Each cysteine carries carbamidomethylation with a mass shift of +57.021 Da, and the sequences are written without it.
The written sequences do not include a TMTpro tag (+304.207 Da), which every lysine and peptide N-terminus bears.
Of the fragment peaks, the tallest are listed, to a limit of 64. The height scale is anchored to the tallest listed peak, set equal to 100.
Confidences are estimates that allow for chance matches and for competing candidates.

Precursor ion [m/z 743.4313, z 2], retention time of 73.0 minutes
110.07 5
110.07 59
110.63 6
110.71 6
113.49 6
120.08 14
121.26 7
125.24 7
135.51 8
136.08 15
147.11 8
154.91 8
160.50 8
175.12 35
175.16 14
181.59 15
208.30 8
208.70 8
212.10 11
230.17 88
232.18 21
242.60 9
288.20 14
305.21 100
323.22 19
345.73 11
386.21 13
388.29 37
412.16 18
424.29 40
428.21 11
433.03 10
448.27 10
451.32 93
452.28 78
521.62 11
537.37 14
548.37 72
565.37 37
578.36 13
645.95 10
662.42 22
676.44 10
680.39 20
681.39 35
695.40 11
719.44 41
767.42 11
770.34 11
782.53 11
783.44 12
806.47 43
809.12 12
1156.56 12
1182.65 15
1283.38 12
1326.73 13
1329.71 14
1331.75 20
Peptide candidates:
1) FLDSGPNK [0.90]
2) FLDSGNPK [0.05]
Monoisotopic mass: 1484.8484 Da | Mass error: -0.3 ppm | Protein: Dual E2 ubiquitin-conjugating enzyme/E3 ubiquitin-protein ligase BIRC6 (Birc6, O88738) | Species: Mus musculus | Precursor neutral mass: 1484.848 Da
Explained peaks, taking the likeliest candidate:
* 120.08 = imm F
* 305.21 = tag ion
* 424.29 = a1
* 451.32 = y1
* 452.28 = b1
* 537.37 = a2
* 565.37 = b2
* 662.42 = y3
* 680.39 = b3
* 719.44 = y4
* 767.42 = b4
* 806.47 = y5

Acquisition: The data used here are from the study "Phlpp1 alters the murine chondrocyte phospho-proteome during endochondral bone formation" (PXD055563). Organism: Mus musculus. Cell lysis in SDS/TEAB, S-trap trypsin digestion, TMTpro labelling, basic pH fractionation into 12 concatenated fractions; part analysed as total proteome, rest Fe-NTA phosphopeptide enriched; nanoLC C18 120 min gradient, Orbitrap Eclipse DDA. Sample conditions: material: chondrocytes; extract: total protein (unenriched); fraction: 12. Protein digestion was performed with trypsin.